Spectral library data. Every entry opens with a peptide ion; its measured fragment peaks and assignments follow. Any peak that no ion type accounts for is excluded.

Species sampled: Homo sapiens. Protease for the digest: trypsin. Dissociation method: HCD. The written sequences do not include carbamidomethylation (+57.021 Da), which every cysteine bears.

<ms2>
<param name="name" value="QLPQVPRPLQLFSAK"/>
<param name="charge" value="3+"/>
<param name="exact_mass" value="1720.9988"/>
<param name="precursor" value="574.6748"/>
<mz_array>214.155 226.119 197.129 224.139 147.113 305.182 120.081 129.102 325.187 242.150 130.086 218.150 740.936 1156.688 1029.614 916.533 565.331 169.133 200.140 201.124 225.123 339.200 1001.632 198.125 579.345 1255.752 578.853 452.251 228.134 903.522 592.356 450.237 788.479</mz_array>
<intensity_array>100 74 73 41 32 30 30 29 23 22 22 19 14 12 12 11 9 9 8 8 7 7 5 4 4 4 4 4 3 3 3 3 3</intensity_array>
<assignment>"a2" "internal PQ" "internal VP" "b2-H2O" "y1" "y3" "imm F" "y1-H2O" "internal PQV" "b2" "y1-NH3" "y2" "y13²⁺" "y10" "b9" "b8" "y5" "internal VP-CO" "y2-H2O" "y2-NH3" "b2-NH3" "b3" "a9" "internal PQ-CO" "b10²⁺" "y11" "y10²⁺" "y4" "internal QV" "y8" "internal PRPLQ" "b4-NH3" "y7-H2O"</assignment>
</ms2>
P(correct): 99%

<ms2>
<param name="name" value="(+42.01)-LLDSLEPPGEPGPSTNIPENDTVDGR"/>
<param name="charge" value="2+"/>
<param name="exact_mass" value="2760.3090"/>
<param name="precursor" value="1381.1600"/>
<mz_array>1024.979 1668.786 381.177 1002.445 2048.945 232.141 471.245 453.235 547.283 566.317 1854.827 713.370 284.124 384.212 834.893 1651.776 1330.601 1229.565 1514.691 243.133 1115.521 1650.775 1571.723 251.176 201.122</mz_array>
<intensity_array>100 90 76 66 25 21 15 14 14 13 9 5 5 5 5 4 4 4 3 3 3 3 3 3 3</intensity_array>
<assignment>"y20²⁺" "y16" "internal EPPG" "y9" "y20" "y2" "b4" "b4-H2O" "y5" "b5-H2O" "y18" "b6" "internal PGE" "b3" "y16²⁺" "y16-NH3" "y12" "y11" "y14" "internal LE" "y10" "y16-H2O" "y15" "b2-H2O" "internal SL"</assignment>
</ms2>
P(correct): 99%

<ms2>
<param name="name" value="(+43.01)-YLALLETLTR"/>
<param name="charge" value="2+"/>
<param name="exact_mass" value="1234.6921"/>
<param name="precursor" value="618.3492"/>
<mz_array>320.157 207.074 916.535 732.415 391.193 179.079 845.500 136.074 490.293 175.117 1029.622 258.154 601.328 227.173 276.164 259.137 472.285 185.126 504.277 157.132 714.410 389.248 158.091</mz_array>
<intensity_array>100 85 67 63 60 58 52 39 37 31 21 12 11 10 9 9 9 8 8 8 7 7 7</intensity_array>
<assignment>"b2" "b1" "y8" "y6" "b3" "a1" "y7" "imm Y" "y4" "y1" "y9" "y2-H2O" "y5-H2O" "internal LL" "y2" "y2-NH3" "y4-H2O" "internal LA" "b4" "internal LA-CO" "y6-H2O" "y3" "y1-NH3"</assignment>
</ms2>
P(correct): 90%

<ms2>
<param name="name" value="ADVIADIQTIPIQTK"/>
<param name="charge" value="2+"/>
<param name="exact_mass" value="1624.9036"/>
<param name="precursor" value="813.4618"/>
<mz_array>586.357 286.140 399.224 585.288 800.490 928.549 1157.661 339.202 1156.661 300.155 911.529 358.207 258.146 359.191 248.161 357.177 376.219 698.371 129.102 183.149 470.258 568.343 147.113 1041.630 371.230 699.446 242.150 187.072 211.145 567.276 130.087</mz_array>
<intensity_array>100 51 18 16 13 12 11 10 10 10 10 9 8 8 8 8 8 7 7 4 4 4 3 3 3 2 2 2 2 2 2</intensity_array>
<assignment>"y5" "b3" "b4" "b6" "y7" "y8" "y10 M+1" "internal PIQ" "y10" "internal IAD" "y8-NH3" "y3-H2O" "a3" "y3-NH3" "y2" "internal DIQ" "y3" "b7" "y1-H2O" "internal IP-CO" "b5" "y5-H2O" "y1" "y9" "a4" "y6" "internal IQ" "b2" "internal IP" "b6-H2O" "y1-NH3"</assignment>
</ms2>
P(correct): 99%